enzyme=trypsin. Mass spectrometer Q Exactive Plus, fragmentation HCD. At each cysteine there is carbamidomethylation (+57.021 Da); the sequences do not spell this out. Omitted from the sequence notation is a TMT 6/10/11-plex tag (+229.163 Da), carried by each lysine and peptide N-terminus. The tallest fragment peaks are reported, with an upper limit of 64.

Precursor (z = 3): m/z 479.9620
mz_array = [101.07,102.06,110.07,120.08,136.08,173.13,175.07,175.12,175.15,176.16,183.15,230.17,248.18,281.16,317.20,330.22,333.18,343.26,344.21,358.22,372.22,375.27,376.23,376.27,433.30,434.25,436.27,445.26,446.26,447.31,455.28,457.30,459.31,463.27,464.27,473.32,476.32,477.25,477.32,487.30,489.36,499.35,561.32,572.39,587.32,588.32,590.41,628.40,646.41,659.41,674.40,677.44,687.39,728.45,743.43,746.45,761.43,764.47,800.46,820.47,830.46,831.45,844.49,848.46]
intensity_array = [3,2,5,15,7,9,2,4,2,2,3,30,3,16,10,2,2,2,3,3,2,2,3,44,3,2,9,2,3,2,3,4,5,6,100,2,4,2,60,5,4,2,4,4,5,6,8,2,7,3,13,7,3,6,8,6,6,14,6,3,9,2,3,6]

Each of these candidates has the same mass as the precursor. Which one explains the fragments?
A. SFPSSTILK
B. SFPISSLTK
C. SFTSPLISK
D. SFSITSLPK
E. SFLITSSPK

B - SFPISSLTK. Per candidate, the matched b and y ions number 5 for A, 11 for B, 3 for C, 4 for D and 4 for E.

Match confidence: 0.99
Annotation:
y1 376.27
y2 477.32
y3 590.41
y4 677.44
y5 764.47
b1 317.20
b2 464.27
b3 561.32
b4 674.40
b5 761.43
b6 848.46
y2-H2O 459.31
y3-H2O 572.39
y4-H2O^2+ 330.22
b2-H2O 446.26
b5-H2O 743.43
b6-H2O 830.46
a2 436.27
a4 646.41
int. SS 175.07
immonium F 120.08
cleaved tag 230.17